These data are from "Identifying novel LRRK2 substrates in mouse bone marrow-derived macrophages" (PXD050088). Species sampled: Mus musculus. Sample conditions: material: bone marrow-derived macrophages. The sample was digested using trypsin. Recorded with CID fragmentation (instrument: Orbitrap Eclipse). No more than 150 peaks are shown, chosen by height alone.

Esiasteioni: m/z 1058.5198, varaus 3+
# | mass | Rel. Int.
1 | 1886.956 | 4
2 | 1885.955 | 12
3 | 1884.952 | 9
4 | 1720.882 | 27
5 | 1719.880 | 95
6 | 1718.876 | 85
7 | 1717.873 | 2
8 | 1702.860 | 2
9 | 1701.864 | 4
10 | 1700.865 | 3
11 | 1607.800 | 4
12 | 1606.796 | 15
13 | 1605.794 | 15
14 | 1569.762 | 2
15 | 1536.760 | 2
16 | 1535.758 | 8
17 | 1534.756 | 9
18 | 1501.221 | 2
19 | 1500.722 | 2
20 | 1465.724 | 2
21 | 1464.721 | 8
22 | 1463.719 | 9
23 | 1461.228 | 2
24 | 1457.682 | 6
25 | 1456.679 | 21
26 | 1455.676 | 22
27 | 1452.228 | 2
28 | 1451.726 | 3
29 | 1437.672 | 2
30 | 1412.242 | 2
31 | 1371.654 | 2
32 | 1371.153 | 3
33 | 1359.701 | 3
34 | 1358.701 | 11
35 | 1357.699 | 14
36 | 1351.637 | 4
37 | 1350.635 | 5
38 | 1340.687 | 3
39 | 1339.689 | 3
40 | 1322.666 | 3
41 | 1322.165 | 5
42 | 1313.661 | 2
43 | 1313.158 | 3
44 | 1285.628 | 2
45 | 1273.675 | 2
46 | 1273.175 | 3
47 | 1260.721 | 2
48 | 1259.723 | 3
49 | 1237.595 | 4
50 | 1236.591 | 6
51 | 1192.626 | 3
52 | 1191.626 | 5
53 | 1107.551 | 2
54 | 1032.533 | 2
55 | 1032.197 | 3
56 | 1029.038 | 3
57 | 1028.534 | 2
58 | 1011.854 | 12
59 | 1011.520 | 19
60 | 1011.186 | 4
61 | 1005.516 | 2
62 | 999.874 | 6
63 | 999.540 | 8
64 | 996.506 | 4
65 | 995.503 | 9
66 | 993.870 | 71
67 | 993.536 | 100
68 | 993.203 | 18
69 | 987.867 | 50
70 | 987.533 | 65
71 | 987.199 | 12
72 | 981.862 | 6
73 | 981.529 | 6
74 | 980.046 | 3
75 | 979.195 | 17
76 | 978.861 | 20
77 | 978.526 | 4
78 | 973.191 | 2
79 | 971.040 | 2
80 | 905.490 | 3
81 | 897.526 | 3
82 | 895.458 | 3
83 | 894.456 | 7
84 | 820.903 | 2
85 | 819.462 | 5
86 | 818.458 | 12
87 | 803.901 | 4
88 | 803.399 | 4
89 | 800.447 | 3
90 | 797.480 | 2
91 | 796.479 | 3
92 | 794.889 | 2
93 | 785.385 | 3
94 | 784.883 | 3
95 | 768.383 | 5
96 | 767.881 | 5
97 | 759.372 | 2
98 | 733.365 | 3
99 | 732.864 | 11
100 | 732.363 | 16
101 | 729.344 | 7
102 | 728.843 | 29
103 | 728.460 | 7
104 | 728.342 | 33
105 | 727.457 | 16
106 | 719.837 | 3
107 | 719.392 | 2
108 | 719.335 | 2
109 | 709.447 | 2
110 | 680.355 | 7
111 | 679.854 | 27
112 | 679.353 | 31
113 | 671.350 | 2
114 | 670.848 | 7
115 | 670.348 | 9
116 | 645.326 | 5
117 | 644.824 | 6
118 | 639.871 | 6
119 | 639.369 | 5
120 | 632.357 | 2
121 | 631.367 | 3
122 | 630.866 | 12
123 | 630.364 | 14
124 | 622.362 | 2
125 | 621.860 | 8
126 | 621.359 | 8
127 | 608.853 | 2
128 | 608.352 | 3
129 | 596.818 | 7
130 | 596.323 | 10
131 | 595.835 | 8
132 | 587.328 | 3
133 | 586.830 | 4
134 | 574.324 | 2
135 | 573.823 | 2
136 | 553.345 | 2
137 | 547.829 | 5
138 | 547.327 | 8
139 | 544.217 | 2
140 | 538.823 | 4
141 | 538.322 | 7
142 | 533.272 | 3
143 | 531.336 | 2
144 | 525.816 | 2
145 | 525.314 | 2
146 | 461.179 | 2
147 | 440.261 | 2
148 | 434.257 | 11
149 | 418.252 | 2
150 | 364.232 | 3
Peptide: (+304.21)-EPTSVSDSENIAAIPS(+79.97)PVTS(+79.97)PVLSRR (0.99)
Modifications: a TMTpro tag on the N-terminus, phosphorylation on S16 and phosphorylation on S20
Monoisotopic mass: 3172.5379 Da
Mass error: -0.1 ppm
Bond coverage: 18 of 25
Protein: Phospholipase DDHD1 (Ddhd1, Q80YA3)
Position in protein: 355-380
Protein's organism: Mus musculus
Stretches of unproven order: P2-T3, D7-S8, P15-S16, P17-V18, P21-V22, S24-R26
Fragment matches:
418.25  y3
531.34  y4
727.46  y6
364.23  y6++
894.46  y7
995.50  y8
1191.63  y10
1455.68  y12
728.34  y12++
784.88  y13++
434.26  b1
632.36  b3
719.39  b4
818.46  b5
905.49  b6
1107.55  b8
1236.59  b9
1350.64  b10
1463.72  b11
1534.76  b12
1605.79  b13
1718.88  b14
709.45  y6-H2O
796.48  y7-H3PO4
897.53  y8-H3PO4
547.33  y10-H3PO4++
1357.70  y12-H3PO4
1437.67  y12-H2O
679.35  y12-H3PO4++
719.34  y12-H2O++
1028.53  y19-H3PO4++
800.45  b5-H2O
1700.87  b14-H2O
1701.86  b14-NH3
1884.95  b16-H3PO4
461.18  int(PS(+79.97)PV)
553.35  int(PVLSR)
547.83  y10-H3PO4++ isotope
679.85  y12-H3PO4++ isotope
680.36  y12-H3PO4++ 2nd isotope
719.84  y12-H2O++ isotope
728.46  y6 isotope
728.84  y12++ isotope
729.34  y12++ 2nd isotope
785.39  y13++ isotope
797.48  y7-H3PO4 isotope
819.46  b5 isotope
895.46  y7 isotope
996.51  y8 isotope
1029.04  y19-H3PO4++ isotope
1192.63  y10 isotope
1237.60  b9 isotope
1351.64  b10 isotope
1358.70  y12-H3PO4 isotope
1359.70  y12-H3PO4 2nd isotope
1456.68  y12 isotope
1457.68  y12 2nd isotope
1464.72  b11 isotope
1465.72  b11 2nd isotope
1535.76  b12 isotope
1536.76  b12 2nd isotope
1606.80  b13 isotope
1607.80  b13 2nd isotope
1702.86  b14-NH3 isotope
1719.88  b14 isotope
1720.88  b14 2nd isotope
1885.96  b16-H3PO4 isotope
1886.96  b16-H3PO4 2nd isotope